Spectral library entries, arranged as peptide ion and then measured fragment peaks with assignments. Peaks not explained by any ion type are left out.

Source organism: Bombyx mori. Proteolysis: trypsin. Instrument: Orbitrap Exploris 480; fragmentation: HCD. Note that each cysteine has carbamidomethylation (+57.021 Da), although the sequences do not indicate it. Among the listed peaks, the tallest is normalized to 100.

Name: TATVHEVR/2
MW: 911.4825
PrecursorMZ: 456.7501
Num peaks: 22
102.055 12 imm E
110.072 100 imm H
145.098 81 a(2)
158.093 8 y(1)-NH3
173.093 51 b(2)
173.129 27 TV-CO internal
175.120 46 y(1)
201.124 10 TV internal
256.130 23 b(3)-H2O
267.110 8 HE internal
270.649 57 y(4)^2+
274.141 17 b(3)
274.188 41 y(2)
320.183 15 y(5)^2+
361.702 13 y(6)-H2O^2+
370.707 15 y(6)^2+
403.231 25 y(3)
406.227 13 y(7)^2+
540.290 94 y(4)
639.361 39 y(5)
740.407 70 y(6)
811.446 9 y(7)
Confidence: 0.99

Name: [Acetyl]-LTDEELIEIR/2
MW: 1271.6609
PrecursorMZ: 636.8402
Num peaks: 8
175.120 62 y(1)
229.155 38 a(2)
288.204 38 y(2)
643.418 40 y(5)
772.456 42 y(6)
901.500 43 y(7)
1016.532 100 y(8)
1117.584 56 y(9)
Confidence: 0.85